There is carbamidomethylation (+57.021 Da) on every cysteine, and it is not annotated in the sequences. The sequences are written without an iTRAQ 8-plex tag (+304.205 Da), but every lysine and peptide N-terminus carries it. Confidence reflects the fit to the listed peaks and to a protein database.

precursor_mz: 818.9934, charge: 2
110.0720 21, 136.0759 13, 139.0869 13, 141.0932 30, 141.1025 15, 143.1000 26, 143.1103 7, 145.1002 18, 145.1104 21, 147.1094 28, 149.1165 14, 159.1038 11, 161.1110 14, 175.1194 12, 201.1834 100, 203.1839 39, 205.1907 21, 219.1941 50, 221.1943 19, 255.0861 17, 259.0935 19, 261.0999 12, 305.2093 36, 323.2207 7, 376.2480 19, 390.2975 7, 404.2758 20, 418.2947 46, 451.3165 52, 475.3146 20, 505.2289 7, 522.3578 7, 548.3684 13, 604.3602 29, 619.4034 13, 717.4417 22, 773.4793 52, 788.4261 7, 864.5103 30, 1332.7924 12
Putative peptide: IGELFPGPAK
Confidence in the match: confident
Molecular formula: C63[13C]14H125N17[15N]2O19
Mass error: -5.3 ppm
Matched intensity: 34%
Bond coverage: 8 of 9
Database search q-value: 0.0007
Order taken from the database: P6-G7
Matched peaks:
m/z 451.3165: y1
m/z 522.3578: y2
m/z 619.4034: y3
m/z 773.4793: y5
m/z 418.2947: b1
m/z 475.3146: b2
m/z 604.3602: b3
m/z 717.4417: b4
m/z 864.5103: b5
m/z 390.2975: a1
m/z 305.2093: intact tag

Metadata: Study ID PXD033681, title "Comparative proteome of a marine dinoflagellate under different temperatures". The sample material stems from Prorocentrum donghaiense. The study asks how temperature changes the proteome of the marine dinoflagellate Prorocentrum donghaiense. Cultures were acclimated semi-continuously at 19, 22, 25 and 28 °C, and two biological replicates per temperature were combined in one iTRAQ 8-plex set that was fractionated before LC-MS/MS. enzyme=trypsin. These are HCD spectra acquired on Q Exactive.